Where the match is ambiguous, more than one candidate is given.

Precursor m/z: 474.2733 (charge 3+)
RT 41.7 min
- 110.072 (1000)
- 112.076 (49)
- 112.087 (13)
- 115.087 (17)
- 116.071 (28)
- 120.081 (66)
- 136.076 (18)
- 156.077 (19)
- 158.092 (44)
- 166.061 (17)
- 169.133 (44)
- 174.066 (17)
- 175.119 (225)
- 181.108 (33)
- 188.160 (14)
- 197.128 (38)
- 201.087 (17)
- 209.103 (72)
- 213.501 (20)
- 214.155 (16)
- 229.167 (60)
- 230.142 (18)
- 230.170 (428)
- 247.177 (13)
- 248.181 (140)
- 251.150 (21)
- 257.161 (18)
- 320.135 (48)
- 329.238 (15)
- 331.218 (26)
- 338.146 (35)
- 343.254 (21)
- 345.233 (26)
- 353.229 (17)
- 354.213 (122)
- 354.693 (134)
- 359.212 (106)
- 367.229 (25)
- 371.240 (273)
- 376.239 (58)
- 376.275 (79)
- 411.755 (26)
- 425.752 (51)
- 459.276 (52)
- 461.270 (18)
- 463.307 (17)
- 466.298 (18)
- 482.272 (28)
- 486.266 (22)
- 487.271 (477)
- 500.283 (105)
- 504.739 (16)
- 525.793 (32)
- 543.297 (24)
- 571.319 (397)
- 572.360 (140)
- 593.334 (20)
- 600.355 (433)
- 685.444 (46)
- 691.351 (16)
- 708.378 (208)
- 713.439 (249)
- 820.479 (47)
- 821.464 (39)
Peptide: [TMT6plex]-EQLLHAEPVR
Confidence in the match: 0.99
Modified residues: a TMT 6/10/11-plex tag on the N-terminus
Intensity explained: 84%
Bond coverage: 8 of 9
Source protein: UBX domain-containing protein 6 (UBXN6, A0A9L0T903)
Protein positions: 258-267
Taxon: Equus caballus
Measured neutral mass: 1419.798 Da
Marked peaks: imm(H) (110.07) | b2 (487.27) | b3 (600.36) | cleaved tag (230.17) | y5 (571.32) | y3 (371.24) | b4 (713.44) | y1 (175.12) | y6 (708.38) | a3 (572.36) | y6^2 (354.69) | y3-NH3 (354.21) | b1 (359.21) | y4 (500.28) | internal-HA (209.10) | a2 (459.28) | b5^2 (425.75) | internal-HAE-H2O (320.14) | a4 (685.44) | internal-PV-CO (169.13) | y1-NH3 (158.09) | y7 (821.46) | internal-PV (197.13) | internal-HAE (338.15) | internal-HA-CO (181.11) | b7^2 (525.79) | y4-H2O (482.27) | a1 (331.22) | internal-LH (251.15) | b6^2 (461.27) | y2-NH3 (257.16) | internal-AE (201.09) | y3-H2O (353.23) | y6-NH3 (691.35) | imm(R-NH3) (112.09)

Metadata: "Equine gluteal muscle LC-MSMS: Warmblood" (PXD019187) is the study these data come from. The specimen is from Equus caballus. Conditions of this sample: strain: Warmblood; material: gluteus medius muscle; mixed groups: myofibrillar myopathy and control horses in one TMT10 set; extract: RIPA buffer protein extract, tryptic peptides. Proteolytic enzyme: trypsin. Tandem mass spectra were obtained on Q Exactive HF.